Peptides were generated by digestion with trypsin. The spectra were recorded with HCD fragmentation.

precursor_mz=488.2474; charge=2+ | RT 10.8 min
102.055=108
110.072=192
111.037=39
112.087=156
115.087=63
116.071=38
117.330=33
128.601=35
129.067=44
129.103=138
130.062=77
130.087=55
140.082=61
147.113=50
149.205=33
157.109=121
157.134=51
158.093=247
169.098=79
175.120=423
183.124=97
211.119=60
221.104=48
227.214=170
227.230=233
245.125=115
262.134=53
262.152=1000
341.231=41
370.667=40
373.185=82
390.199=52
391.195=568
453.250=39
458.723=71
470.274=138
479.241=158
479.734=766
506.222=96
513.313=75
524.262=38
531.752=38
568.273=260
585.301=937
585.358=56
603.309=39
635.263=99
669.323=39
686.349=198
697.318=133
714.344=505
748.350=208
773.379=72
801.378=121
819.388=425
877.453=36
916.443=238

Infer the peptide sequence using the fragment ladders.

Precursor m/z = 488.2474, charge = 2+, neutral mass = 974.480 Da.

y series, read from the C-terminus, beginning at water plus a proton (19.018):
y1 175.120: +156.102 = R
y2 262.152: +87.032 = S
y3 391.195: +129.043 = E
y4 506.222: +115.027 = D
y5 635.263: +129.041 = E
y6 748.350: +113.087 = L/I
y7 819.388: +71.038 = A
Whole peptide (MH+) minus the last y ion: 156.10 = R

With a proton (1.007) as the starting point, the b ladder from the N-terminus reads:
b? 341.231: +340.224 = a gap of unknown composition
b? 470.274: +129.043 = E
b? 585.301: +115.027 = D
b? 714.344: +129.043 = E
b? 801.378: +87.034 = S
Interval from the last b ion to the full peptide (MH+ less H2O): 156.10 = R

The peptide matched here is RAIEDESR; its mass is calculated as 974.478 Da. The masses do not tell L from I, so that choice is not read from the ladders.

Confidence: high, 99%
Peak identities:
y1 175.12
y2 262.15
y3 391.20
y4 506.22
y5 635.26
y6 748.35
y7 819.39
b3 341.23
b4 470.27
b5 585.30
b6 714.34
b7 801.38
y1-H2O 157.11
y1-NH3 158.09
y2-NH3 245.13
y3-H2O 373.19
b2-NH3 211.12
b4-NH3 453.25
b5-NH3 568.27
b6-NH3 697.32
a6 686.35
a7 773.38
prec-H2O 2+ 479.24
prec-NH3 2+ 479.73
E immonium 102.06
R-NH3 immonium 112.09